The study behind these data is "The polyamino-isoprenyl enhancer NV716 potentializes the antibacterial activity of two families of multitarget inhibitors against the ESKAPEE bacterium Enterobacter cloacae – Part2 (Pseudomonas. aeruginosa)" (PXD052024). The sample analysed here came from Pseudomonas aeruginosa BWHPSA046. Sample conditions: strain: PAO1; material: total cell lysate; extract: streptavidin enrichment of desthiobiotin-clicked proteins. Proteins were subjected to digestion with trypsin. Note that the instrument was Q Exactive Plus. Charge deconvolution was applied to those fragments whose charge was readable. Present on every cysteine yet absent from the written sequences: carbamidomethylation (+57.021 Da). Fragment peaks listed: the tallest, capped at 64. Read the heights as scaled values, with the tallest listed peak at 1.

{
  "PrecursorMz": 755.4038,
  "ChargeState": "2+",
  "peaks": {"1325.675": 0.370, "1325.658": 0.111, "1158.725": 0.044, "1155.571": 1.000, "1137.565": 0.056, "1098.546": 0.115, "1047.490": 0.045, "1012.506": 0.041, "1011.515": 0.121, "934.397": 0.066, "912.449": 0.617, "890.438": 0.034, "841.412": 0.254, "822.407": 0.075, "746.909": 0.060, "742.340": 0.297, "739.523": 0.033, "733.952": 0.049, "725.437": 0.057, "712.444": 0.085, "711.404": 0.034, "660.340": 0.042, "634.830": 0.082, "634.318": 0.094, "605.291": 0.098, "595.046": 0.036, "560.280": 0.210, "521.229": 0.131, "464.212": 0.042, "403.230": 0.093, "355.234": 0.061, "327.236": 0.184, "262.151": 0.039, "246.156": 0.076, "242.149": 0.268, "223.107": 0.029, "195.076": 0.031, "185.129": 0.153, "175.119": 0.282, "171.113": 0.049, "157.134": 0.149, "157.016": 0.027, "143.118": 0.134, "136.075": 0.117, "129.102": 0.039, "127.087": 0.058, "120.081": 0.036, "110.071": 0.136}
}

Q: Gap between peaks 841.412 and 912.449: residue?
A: They sit 71.037 apart, and that matches alanine (A) (residue mass 71.037).

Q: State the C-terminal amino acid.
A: The residue is arginine (R).

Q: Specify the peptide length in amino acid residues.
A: 15 amino acid residues.

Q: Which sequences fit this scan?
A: {"ALGIGSVAVHSDIDR": 0.99}

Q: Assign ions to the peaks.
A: 110.071 [Imm-H], 143.118 [internal LG-CO], 157.134 [a2], 171.113 [internal LG], 175.119 [y1], 185.129 [b2], 242.149 [b3], 327.236 [a4], 355.234 [b4], 403.230 [y3], 605.291 [y5], 634.830 [y12++], 742.340 [y6], 841.412 [y7], 912.449 [y8], 1011.515 [y9], 1098.546 [y10], 1137.565 [y11-H2O], 1155.571 [y11], 1325.675 [y13]

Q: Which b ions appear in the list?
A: b2, b3 and b4.

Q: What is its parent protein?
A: Biotin carboxylase (F7R07_16550, A0A643I4R2), residues 29 to 43; it is shared, with other genes numbering 6.

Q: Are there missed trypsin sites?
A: None.

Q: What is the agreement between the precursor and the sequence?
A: Calc. m/z 755.4046, error -1.1 ppm.